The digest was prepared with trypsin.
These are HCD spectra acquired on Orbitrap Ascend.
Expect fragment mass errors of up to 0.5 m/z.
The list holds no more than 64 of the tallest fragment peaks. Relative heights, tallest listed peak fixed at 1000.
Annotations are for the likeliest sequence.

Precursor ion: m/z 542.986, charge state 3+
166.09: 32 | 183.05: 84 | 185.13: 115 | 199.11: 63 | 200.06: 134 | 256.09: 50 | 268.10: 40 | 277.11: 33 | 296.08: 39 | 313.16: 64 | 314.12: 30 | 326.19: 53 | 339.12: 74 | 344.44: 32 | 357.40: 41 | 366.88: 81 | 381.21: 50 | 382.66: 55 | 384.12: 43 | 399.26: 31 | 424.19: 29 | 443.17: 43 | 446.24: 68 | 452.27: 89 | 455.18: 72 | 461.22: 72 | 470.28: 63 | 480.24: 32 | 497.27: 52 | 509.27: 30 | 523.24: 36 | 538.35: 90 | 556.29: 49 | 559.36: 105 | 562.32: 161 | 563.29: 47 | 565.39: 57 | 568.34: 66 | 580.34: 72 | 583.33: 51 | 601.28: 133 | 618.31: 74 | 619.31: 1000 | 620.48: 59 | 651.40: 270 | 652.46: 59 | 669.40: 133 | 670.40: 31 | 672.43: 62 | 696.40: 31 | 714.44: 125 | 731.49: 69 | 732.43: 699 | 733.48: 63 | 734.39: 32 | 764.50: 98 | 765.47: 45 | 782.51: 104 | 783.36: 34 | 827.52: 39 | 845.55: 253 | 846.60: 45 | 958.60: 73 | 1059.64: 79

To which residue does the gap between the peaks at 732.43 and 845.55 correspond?
A difference of 113.12 is observed; it matches leucine or isoleucine (L/I), residue mass 113.08.

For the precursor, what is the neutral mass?
1625.936 Da; that is (m/z − 1.00728) times 3.

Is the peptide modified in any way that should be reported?
Yes: a heavy SILAC label on R15.

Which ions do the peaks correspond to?
b2-NH3 183.05
y1 185.13
b2 200.06
b3 313.16
y6++ 366.88
b5 455.18
y3 461.22
y4 562.32
y4 iso1 563.29
b6 568.34
y5-H2O 601.28
y5 619.31
y5 iso1 620.48
b7-H2O 651.40
b7-H2O iso1 652.46
b7 669.40
b7 iso1 670.40
y13++ or y6-H2O 714.44
y6 732.43
y6 iso1 733.48
b8-H2O 764.50
b8 782.51
b8 iso1 783.36
y7-H2O 827.52
y7 845.55
y7 iso1 846.60
y8 958.60
y9 1059.64

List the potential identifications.
AQLAAITLIIGTFER[Label:13C(6)15N(4)]
Match confidence: 99%

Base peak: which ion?
The m/z 619.31 peak is y5, meaning the last 5 residues (GTFER), charge 1+.

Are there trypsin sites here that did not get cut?
Missed sites: 0.